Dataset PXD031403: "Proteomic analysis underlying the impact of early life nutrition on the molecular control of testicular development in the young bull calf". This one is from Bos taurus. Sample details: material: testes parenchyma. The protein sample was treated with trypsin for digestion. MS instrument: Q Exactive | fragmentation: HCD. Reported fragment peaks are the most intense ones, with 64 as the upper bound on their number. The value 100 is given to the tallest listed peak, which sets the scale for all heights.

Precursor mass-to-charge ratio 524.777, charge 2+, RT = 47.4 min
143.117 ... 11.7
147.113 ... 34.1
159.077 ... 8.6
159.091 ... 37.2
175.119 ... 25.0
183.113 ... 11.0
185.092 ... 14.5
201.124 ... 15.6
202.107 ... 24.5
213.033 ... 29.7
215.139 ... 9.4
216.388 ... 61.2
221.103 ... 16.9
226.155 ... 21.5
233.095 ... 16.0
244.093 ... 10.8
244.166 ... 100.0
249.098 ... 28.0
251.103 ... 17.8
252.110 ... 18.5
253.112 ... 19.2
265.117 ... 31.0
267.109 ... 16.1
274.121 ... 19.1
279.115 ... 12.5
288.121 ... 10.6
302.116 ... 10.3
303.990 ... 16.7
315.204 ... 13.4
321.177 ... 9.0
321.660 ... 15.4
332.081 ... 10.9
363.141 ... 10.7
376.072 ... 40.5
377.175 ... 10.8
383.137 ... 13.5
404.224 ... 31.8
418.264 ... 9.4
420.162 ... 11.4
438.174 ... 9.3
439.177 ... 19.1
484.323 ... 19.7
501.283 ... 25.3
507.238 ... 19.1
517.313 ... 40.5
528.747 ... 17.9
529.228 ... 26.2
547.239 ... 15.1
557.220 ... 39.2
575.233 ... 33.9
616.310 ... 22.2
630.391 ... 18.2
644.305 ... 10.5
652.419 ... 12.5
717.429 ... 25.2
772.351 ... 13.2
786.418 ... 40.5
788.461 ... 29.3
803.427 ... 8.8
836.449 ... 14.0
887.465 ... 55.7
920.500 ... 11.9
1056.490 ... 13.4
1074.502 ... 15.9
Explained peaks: y1 at 175.119, y3 at 404.224, y4 at 517.313, y5 at 630.391, y6 at 717.429, y7 at 788.461, a2 at 233.095
Ranked matches:
1. EMASLITQR (90%)
Monoisotopic mass: 1047.5383 Da | Intensity explained: 13% | Bond coverage: 6 of 8 | Protein: Pre-rRNA-processing protein TSR2 homolog (TSR2, Q3T090) | Measured neutral mass: 1047.539 Da
Apparently also in the isolation window: EHNGHITGIDWAPK/3 at m/z 525.60, with y1 at 147.113, y2 at 244.166, b2 at 267.109, y3 at 315.204, b4 at 438.174, y4 at 501.283, b5 at 575.233, y5 at 616.310, y7 at 786.418, y8 at 887.465, b10 at 1074.502